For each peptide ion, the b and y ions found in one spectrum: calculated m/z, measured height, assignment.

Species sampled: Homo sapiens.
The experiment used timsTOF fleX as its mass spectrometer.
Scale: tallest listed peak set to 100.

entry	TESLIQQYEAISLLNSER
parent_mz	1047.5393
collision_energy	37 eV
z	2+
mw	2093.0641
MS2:
391.19 = 75 y3
431.21 = 74 b4
505.24 = 59 y4
544.30 = 100 b5
618.32 = 77 y5
672.36 = 32 b6
731.40 = 85 y6
800.41 = 19 b7
818.44 = 99 y7
931.52 = 42 y8
963.48 = 50 b8
1002.56 = 23 y9
1131.60 = 65 y10
1276.64 = 68 b11
1294.66 = 9 y11
1422.72 = 58 y12
1476.76 = 70 b13
1550.78 = 19 y13
//

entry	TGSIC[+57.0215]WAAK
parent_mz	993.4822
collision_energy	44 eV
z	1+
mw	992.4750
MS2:
475.27 = 67 y4
635.30 = 71 y5
748.38 = 88 y6
776.34 = 100 b7
835.41 = 90 y7
847.38 = 60 b8
//

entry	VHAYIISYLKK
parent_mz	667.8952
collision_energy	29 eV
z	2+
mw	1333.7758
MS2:
237.13 = 22 b2
308.17 = 83 b3
471.24 = 50 b4
584.32 = 32 b5
697.40 = 33 b6
751.47 = 45 y6
784.44 = 64 b7
864.56 = 19 y7
947.50 = 43 b8
1027.62 = 59 y8
1060.58 = 51 b9
1098.66 = 100 y9
1188.68 = 53 b10
//

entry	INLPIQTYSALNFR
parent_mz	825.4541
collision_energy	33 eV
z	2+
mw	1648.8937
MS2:
228.13 = 45 b2
322.19 = 13 y2
341.22 = 100 b3
436.23 = 38 y3
438.27 = 51 b4
549.31 = 26 y4
551.36 = 70 b5
620.35 = 41 y5
679.41 = 37 b6
707.38 = 31 y6
780.46 = 3 b7
870.45 = 41 y7
943.52 = 15 b8
971.49 = 38 y8
1030.56 = 6 b9
1099.55 = 38 y9
1101.59 = 16 b10
1212.64 = 13 y10
1214.68 = 9 b11
1309.69 = 33 y11
1328.72 = 11 b12
1422.77 = 5 y12
1475.79 = 2 b13
//

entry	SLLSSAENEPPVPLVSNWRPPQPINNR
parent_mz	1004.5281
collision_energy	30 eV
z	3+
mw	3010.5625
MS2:
314.21 = 72 b3
488.27 = 56 b5
559.31 = 83 b6
613.34 = 55 y5
688.35 = 65 b7
739.88 = 75 y12^2
802.39 = 47 b8
931.44 = 22 b9
992.55 = 100 y17^2
1039.04 = 23 b19^2
1041.07 = 63 y18^2
1200.12 = 60 b22^2
1227.14 = 79 y21^2
1533.82 = 34 b15
//

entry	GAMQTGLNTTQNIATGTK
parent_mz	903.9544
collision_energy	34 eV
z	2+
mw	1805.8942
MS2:
305.18 = 47 y3
406.23 = 100 y4
546.23 = 53 b6
704.39 = 79 y7
933.50 = 49 y9
1217.56 = 31 b12
1318.70 = 30 y13
//

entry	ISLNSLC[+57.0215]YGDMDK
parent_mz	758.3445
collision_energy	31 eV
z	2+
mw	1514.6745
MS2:
393.18 = 100 y3
428.25 = 91 b4
565.23 = 55 y5
628.37 = 85 b6
728.29 = 58 y6
888.32 = 59 y7
1001.41 = 63 y8
1202.48 = 76 y10
//

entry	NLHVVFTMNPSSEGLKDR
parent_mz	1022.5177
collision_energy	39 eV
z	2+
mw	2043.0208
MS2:
464.26 = 100 b4
563.33 = 91 b5
811.45 = 16 b7
1102.55 = 91 y10
1233.59 = 18 y11
//

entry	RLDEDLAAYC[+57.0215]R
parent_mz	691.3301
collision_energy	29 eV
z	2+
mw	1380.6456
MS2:
629.29 = 57 b5
753.37 = 44 y6
813.41 = 33 b7
868.40 = 100 y7
1047.51 = 59 b9
//

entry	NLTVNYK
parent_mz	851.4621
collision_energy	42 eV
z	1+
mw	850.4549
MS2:
424.22 = 45 y3
523.29 = 100 y4
624.34 = 66 y5
705.36 = 76 b6
737.42 = 50 y6
//

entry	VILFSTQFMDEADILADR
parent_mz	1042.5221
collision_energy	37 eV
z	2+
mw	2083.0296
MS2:
361.18 = 86 y3
473.31 = 86 b4
474.27 = 92 y4
587.35 = 74 y5
702.38 = 69 y6
773.42 = 64 y7
789.45 = 61 b7
902.46 = 50 y8
936.52 = 100 b8
1017.48 = 46 y9
1067.56 = 29 b9
1148.53 = 35 y10
1295.59 = 88 y11
1311.63 = 36 b11
1611.73 = 40 y14
//

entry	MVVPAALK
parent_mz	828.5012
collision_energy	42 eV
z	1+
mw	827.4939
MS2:
231.12 = 35 b2
330.18 = 14 b3
331.23 = 19 y3
402.27 = 19 y4
427.24 = 8 b4
499.32 = 100 y5
569.31 = 29 b6
598.39 = 12 y6
682.40 = 20 b7
697.46 = 16 y7
//

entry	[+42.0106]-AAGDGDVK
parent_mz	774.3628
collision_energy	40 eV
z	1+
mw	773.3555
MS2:
246.18 = 83 y2
357.14 = 39 b4
361.21 = 71 y3
414.16 = 80 b5
418.23 = 55 y4
529.19 = 100 b6
533.26 = 64 y5
590.28 = 90 y6
628.26 = 36 b7
661.32 = 50 y7
//